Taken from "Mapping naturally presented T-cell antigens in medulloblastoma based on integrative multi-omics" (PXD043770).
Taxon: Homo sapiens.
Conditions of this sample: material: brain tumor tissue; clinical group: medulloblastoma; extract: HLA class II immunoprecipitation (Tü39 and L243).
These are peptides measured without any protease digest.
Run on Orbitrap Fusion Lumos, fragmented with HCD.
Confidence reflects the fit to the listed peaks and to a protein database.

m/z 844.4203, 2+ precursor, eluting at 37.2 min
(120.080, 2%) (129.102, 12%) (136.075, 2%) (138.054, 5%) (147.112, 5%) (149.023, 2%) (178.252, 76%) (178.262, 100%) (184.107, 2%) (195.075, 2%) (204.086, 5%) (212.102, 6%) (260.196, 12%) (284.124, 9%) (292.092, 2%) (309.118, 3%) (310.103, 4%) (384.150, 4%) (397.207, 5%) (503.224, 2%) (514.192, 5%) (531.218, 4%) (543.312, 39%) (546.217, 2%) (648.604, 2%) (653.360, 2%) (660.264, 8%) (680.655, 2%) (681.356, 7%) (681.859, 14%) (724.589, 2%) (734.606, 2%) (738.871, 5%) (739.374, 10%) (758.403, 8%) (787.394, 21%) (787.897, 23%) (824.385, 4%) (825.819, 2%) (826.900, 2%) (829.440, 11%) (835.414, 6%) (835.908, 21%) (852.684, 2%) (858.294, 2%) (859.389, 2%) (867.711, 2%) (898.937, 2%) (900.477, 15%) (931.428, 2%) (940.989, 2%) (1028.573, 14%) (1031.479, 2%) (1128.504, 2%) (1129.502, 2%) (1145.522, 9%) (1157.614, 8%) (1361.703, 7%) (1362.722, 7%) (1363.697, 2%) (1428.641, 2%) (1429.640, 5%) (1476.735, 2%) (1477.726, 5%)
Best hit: NPDGFEKAASQPGELK - 99%
Formula: C73H114N20O26 | Intensity explained: 53% | From protein: Carboxypeptidase E (CPE, P16870)
Peaks accounted for: 147.112 y1, 260.196 y2, 543.312 y5, 758.403 y7, 829.440 y8, 900.477 y9, 1028.573 y10, 1157.614 y11, 1361.703 y13, 681.356 y13++, 1476.735 y14, 738.871 y14++, 787.394 y15++, 212.102 b2, 384.150 b4, 531.218 b5, 660.264 b6, 859.389 b8, 1145.522 b11, 1428.641 b14, 129.102 y1-H2O, 653.360 y6-H2O, 195.075 b2-NH3, 309.118 b3-H2O, 310.103 b3-NH3, 514.192 b5-NH3, 1128.504 b11-NH3, 184.107 a2, 503.224 a5, 835.414 precursor-H2O++, 835.908 precursor-NH3++, 284.124 internal PGE, 397.207 internal PGEL, 546.217 internal PDGFE, 120.080 imm. F, 787.897 y15++ isotope, 1129.502 b11-NH3 isotope